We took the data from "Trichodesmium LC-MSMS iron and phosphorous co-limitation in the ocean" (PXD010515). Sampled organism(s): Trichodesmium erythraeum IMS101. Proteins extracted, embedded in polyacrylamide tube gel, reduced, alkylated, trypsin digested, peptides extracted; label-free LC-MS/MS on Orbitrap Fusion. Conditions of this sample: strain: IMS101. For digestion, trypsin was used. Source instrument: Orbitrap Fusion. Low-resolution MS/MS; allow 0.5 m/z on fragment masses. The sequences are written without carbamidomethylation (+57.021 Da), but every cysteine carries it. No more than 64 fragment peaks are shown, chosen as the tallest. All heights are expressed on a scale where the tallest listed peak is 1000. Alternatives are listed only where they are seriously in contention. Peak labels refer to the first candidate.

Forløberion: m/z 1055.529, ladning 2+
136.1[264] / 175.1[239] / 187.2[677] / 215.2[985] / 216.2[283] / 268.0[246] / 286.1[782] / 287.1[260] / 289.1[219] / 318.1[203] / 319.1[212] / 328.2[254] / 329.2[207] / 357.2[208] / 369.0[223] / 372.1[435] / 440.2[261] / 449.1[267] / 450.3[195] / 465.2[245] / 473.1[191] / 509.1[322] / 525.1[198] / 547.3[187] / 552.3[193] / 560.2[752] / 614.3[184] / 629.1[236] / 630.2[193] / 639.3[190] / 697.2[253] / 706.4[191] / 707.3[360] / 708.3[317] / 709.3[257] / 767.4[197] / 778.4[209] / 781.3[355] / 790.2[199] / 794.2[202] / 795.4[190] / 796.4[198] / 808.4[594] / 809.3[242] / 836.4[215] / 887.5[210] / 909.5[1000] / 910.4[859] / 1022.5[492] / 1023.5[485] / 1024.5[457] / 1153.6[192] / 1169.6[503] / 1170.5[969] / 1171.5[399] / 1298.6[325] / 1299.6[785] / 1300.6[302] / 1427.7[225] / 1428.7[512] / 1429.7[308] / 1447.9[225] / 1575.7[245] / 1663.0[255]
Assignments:
m/z 175.1: y1 +R
m/z 560.2: y5
m/z 707.3: y6 +F
m/z 808.4: y7 +T
m/z 909.5: y8 +T
m/z 1022.5: y9 +L
m/z 1169.6: y10 +F
m/z 1298.6: y11 +E
m/z 1427.7: y12 +E
m/z 215.2: b2 +TI
m/z 286.1: b3 +A
m/z 449.1: b4 +Y
m/z 357.2: y3-H2O
m/z 268.0: b3-H2O
m/z 794.2: b7-H2O
m/z 187.2: a2
m/z 136.1: immonium Y
m/z 809.3: y7 isotope
Match: TIAYSFEEFLTTFGQTVR
Reliability: 0.99
Modifications: none
Theoretical neutral mass: 2109.0419 Da
Intensity explained: 38%
Order not shown by the fragments: T1-I2, S5-F6, G14-V17